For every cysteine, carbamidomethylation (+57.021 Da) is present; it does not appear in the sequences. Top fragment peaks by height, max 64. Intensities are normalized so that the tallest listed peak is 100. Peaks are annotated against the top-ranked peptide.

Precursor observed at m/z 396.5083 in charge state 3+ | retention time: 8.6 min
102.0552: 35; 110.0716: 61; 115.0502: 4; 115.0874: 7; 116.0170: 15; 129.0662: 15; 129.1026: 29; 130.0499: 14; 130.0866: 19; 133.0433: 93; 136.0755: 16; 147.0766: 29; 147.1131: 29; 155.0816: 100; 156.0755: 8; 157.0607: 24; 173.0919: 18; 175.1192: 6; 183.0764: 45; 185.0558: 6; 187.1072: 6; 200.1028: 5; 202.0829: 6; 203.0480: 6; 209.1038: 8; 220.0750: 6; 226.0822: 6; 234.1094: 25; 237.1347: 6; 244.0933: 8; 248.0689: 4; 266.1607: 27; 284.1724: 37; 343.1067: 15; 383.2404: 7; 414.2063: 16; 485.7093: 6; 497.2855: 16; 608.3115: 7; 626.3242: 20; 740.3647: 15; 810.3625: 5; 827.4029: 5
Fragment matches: 133.0433: Imm-C(cam) | 110.0716: Imm-H | 183.0764: b(2)-H2O | 284.1724: y(2) | 102.0552: a(1) | 129.1026: y(1)-H2O | 147.1131: y(1) | 266.1607: y(2)-H2O | 626.3242: y(5) | 130.0866: y(1)-NH3 | 173.0919: a(2) | 497.2855: y(4) | 414.2063: y(7)^2 | 343.1067: b(3)-H2O | 740.3647: y(6) | 244.0933: int. NE | 608.3115: y(5)-H2O | 383.2404: y(3) | 202.0829: int. SN | 226.0822: int. NE-H2O | 237.1347: int. VH | 220.0750: int. CS-CO | 485.7093: y(8)-NH3^2 | 827.4029: y(7) | 248.0689: int. CS
Likeliest peptide: EACSNENVHK - 99%
Modified residues: only the fixed ones
Molecular formula: C46H74N16O19S
Calculated mass: 1186.5037 Da
Error: -0.5 ppm
Share of listed intensity explained: 64%
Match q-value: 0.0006
Protein's organism: Homo sapiens
Precursor neutral mass: 1186.503 Da

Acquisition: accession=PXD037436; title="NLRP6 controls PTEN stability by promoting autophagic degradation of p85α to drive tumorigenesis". Sample from Homo sapiens. enzyme=trypsin. The instrument was Q Exactive, and the fragmentation method was HCD.